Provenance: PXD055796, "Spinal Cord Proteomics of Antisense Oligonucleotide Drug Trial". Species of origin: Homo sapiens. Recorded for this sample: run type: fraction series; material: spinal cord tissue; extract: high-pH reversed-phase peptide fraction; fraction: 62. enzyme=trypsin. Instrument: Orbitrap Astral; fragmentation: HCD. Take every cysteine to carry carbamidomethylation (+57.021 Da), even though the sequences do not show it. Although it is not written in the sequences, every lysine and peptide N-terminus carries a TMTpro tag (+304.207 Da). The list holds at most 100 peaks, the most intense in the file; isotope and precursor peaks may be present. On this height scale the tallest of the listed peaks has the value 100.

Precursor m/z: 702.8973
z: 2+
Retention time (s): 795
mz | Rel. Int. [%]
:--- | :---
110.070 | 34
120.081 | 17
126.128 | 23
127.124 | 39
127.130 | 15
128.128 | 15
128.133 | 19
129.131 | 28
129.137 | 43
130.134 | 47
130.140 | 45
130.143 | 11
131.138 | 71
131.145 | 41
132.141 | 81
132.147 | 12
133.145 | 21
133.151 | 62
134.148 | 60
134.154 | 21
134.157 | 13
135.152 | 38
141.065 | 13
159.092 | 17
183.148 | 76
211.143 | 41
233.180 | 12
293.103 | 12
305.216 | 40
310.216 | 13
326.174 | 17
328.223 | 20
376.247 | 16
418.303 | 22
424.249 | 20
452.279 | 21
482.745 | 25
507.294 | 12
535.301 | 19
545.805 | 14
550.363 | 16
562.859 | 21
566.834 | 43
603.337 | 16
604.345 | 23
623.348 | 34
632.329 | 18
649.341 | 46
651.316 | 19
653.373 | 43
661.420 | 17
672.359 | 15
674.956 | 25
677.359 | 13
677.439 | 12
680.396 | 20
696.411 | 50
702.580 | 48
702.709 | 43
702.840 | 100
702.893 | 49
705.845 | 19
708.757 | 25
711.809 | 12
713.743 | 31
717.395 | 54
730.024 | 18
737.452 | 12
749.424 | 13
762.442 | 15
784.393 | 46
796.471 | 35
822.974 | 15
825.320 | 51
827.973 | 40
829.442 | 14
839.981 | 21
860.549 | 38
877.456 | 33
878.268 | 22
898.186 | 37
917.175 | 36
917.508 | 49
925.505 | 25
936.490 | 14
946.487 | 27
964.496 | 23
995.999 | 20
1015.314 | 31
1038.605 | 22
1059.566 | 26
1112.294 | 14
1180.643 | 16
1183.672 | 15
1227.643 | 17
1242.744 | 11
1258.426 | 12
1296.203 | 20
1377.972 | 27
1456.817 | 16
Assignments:
mz,ion
132.141,tag reporter
131.138,tag reporter
133.151,tag reporter
134.148,tag reporter
702.893,precursor++
130.134,tag reporter
649.341,b3
130.140,tag reporter
129.137,tag reporter
131.145,tag reporter
305.216,cleaved tag
127.124,tag reporter
135.152,tag reporter
877.456,b5
129.131,tag reporter
946.487,b6-H2O
1059.566,b7-H2O
964.496,b6
126.128,tag reporter
134.154,tag reporter
133.145,tag reporter
328.223,y3
128.133,tag reporter
535.301,b2
632.329,b3-NH3
762.442,b4
127.130,tag reporter
128.128,tag reporter
936.490,a6
134.157,tag reporter
132.147,tag reporter
130.143,tag reporter
Shortlist: {"ETNLDSLPLV": "75%"}
Precursor neutral mass: 1403.780 Da